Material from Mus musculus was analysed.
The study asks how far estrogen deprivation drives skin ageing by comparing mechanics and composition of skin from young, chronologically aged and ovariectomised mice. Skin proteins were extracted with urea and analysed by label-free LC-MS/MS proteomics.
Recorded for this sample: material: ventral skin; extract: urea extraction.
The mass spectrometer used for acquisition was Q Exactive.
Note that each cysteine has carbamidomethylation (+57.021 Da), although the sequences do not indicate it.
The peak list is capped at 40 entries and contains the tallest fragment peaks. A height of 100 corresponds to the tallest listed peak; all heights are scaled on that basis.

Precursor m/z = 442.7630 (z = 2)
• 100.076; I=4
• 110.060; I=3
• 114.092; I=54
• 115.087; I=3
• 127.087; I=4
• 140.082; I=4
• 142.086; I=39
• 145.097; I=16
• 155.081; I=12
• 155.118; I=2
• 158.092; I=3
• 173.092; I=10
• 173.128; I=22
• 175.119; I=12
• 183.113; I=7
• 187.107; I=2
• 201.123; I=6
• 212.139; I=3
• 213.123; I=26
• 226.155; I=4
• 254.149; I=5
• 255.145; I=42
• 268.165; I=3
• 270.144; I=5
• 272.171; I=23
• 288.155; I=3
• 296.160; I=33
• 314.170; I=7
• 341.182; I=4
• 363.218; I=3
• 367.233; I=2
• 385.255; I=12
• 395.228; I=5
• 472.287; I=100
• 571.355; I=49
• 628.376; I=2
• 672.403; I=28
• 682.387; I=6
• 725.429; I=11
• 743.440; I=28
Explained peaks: 472.287 y4, 571.355 y5, 255.145 y2-NH3, 296.160 b3-H2O, 213.123 P(ox)V internal, 272.171 y2, 173.128 a2, 175.119 y1, 314.170 b3, 183.113 b2-H2O, 201.123 b2, 395.228 b4-H2O, 158.092 y1-NH3
Proposed sequence: LSP(ox)VISPR
Est. probability: 98%
Modifications: oxidation on P3
Theoretical neutral mass: 883.5127 Da
Precursor error: -1.4 ppm
Matched intensity: 55%
Bonds covered: 5 of 7